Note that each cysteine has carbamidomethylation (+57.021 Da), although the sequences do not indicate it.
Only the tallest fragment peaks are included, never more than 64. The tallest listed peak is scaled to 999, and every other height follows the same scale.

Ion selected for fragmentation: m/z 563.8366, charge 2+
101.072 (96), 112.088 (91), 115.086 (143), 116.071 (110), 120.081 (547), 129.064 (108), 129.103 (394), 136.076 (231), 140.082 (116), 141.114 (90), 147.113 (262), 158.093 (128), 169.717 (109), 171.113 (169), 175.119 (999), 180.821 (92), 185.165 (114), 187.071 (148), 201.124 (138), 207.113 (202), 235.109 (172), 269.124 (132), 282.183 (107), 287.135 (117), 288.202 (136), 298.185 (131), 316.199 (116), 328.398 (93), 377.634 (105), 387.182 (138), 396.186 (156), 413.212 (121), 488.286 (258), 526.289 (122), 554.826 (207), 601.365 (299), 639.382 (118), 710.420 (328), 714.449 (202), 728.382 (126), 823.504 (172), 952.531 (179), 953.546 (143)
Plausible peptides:
- [+27.9949]-IRDLIAIER (80%)
Observed mass: 1125.659 Da
Peak assignments: immonium R-NH3 at 112.088 | y1-NH3 at 158.093 | y1 at 175.119 | y2-NH3 at 287.135 | b2 at 298.185 | b3-NH3 at 396.186 | b3 at 413.212 | y4 at 488.286 | b4 at 526.289 | precursor-H2O²⁺ at 554.826 | y5 at 601.365 | b5 at 639.382 | b6 at 710.420 | y6 at 714.449 | b7 at 823.504 | b8 at 952.531

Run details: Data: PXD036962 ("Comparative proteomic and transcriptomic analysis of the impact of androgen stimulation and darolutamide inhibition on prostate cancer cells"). Source organism: Homo sapiens. Experimental condition: strain: VCaP; material: prostate cancer cell line. Peptides were generated by digestion with trypsin. Spectra were recorded on Q Exactive Plus using HCD fragmentation.